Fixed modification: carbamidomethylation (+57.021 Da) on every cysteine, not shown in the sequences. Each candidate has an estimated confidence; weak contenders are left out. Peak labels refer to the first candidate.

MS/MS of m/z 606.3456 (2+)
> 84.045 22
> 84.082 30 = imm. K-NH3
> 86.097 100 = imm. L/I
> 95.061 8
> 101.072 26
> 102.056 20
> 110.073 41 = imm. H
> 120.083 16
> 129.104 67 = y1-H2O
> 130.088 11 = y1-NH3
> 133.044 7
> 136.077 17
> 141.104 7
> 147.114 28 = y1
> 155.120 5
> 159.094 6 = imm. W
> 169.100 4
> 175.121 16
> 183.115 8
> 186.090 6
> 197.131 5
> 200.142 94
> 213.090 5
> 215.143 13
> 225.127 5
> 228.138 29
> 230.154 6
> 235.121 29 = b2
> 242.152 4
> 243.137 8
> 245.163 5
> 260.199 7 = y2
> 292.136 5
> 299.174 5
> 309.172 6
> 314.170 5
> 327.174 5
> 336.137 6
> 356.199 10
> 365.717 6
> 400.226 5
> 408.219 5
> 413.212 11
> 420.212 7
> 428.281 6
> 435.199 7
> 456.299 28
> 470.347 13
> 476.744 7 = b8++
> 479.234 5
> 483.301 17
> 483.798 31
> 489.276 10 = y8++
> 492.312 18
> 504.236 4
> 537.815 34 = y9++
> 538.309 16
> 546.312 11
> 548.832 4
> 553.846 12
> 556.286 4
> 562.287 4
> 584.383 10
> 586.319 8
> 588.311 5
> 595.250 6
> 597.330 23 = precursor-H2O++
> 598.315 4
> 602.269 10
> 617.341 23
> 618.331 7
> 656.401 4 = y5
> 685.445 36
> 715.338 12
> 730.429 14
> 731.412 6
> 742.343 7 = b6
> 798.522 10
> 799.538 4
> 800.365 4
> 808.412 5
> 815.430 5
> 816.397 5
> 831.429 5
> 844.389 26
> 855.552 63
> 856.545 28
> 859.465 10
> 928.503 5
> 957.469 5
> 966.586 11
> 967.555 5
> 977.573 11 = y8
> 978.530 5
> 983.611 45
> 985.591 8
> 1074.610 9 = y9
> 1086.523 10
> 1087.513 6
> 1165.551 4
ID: HPPSHWPLIK
Conf.: low
Precursor neutral mass: 1210.677 Da

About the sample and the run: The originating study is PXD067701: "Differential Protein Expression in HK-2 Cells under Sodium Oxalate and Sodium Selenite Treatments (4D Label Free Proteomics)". Species of origin: Homo sapiens. Digestion enzyme: trypsin. Mass spectrometer: Q Exactive. Fragmentation method: HCD.